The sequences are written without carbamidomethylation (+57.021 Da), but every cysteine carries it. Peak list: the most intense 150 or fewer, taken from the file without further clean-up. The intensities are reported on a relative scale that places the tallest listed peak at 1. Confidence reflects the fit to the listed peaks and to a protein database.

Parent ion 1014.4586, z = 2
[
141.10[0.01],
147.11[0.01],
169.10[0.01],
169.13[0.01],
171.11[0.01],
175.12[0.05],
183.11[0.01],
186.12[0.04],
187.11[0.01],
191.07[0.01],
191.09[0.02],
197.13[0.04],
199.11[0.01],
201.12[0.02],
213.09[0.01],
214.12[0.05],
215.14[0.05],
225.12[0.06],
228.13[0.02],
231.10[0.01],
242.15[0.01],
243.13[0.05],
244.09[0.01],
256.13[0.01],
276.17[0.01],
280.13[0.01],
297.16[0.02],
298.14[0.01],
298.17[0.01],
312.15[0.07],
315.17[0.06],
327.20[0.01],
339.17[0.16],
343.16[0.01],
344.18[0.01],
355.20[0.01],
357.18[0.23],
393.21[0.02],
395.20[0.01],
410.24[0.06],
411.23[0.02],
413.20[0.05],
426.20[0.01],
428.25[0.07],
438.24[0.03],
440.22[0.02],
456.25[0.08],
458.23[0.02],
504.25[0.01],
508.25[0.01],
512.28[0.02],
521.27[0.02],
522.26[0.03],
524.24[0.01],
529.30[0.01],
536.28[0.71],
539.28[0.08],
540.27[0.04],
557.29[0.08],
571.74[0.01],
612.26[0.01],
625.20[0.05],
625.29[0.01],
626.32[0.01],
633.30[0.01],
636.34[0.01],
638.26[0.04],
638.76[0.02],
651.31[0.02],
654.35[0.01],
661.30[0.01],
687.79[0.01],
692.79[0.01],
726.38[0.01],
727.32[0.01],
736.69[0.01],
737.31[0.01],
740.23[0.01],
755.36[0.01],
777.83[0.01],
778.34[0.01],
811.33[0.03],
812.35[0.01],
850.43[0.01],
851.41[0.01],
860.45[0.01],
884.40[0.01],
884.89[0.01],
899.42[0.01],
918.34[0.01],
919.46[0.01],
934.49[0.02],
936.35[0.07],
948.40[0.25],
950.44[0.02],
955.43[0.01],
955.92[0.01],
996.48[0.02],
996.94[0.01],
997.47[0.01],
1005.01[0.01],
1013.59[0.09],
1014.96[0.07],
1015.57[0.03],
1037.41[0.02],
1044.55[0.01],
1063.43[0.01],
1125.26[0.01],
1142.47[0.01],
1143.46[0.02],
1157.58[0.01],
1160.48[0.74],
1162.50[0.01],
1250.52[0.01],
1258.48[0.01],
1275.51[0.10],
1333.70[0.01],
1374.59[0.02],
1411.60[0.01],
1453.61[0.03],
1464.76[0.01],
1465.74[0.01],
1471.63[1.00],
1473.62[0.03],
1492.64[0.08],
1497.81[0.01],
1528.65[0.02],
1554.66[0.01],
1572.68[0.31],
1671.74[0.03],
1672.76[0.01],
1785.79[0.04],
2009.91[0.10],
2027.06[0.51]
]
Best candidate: ELNVTPVDPDHCDPYTR (prob. 99%)
Modified residues: only the fixed ones
Precursor mass error: -1.4 ppm
Intensity explained: 75%
Bond coverage: 14 of 16
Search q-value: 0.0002
Organism: Streptomyces rimosus
Fragment matches:
y1 +R	175.12
y2 +T	276.17
y4 +PY	536.28
y5 +D	651.31
y6 +C	811.33
y7 +H	948.40
y8 +D	1063.43
y9 +P	1160.48
y10 +D	1275.51
y10++	638.26
y11 +V	1374.59
y11++	687.79
y12 +P	1471.63
y13 +T	1572.68
y14 +V	1671.74
y15 +N	1785.79
b2 +EL	243.13
b3 +N	357.18
b4 +V	456.25
b5 +T	557.29
b6 +P	654.35
b13	1492.64
y5-H2O	633.30
y9-H2O	1142.47
y9-NH3	1143.46
y9-H2O++	571.74
y10-NH3	1258.48
y12-H2O	1453.61
y12-H2O++	727.32
y13-H2O	1554.66
y13-H2O++	777.83
y15-H2O++	884.40
y15-NH3++	884.89
b2-H2O	225.12
b3-H2O	339.17
b4-H2O	438.24
b5-H2O	539.28
b6-H2O	636.34
b8-H2O	850.43
b8-NH3	851.41
a2	215.14
a4	428.25
a5	529.30
int(PV-CO)	169.13
int(TP-CO)	171.11
int(VT-H2O)	183.11
int(NV-CO)	186.12
int(PV)	197.13
int(TP)	199.11
int(VT)	201.12
int(DP)	213.09
int(NV)	214.12
int(LN)	228.13
int(NVT-H2O)	297.16
int(PVD)	312.15
int(NVT)	315.17
int(LNV)	327.20
int(TPVD)	413.20
int(PDHCD)	625.20
int(PVDPDH)	661.30
y14 iso1	1672.76

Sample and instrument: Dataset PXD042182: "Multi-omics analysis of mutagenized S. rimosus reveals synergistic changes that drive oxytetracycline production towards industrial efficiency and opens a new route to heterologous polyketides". Sample source (organism): Streptomyces rimosus subsp. rimosus. Recorded for this sample: material: cells. The protease here was trypsin. These spectra were measured on Q Exactive HF. Fragments with a clear isotope pattern were recalculated as singly charged ions.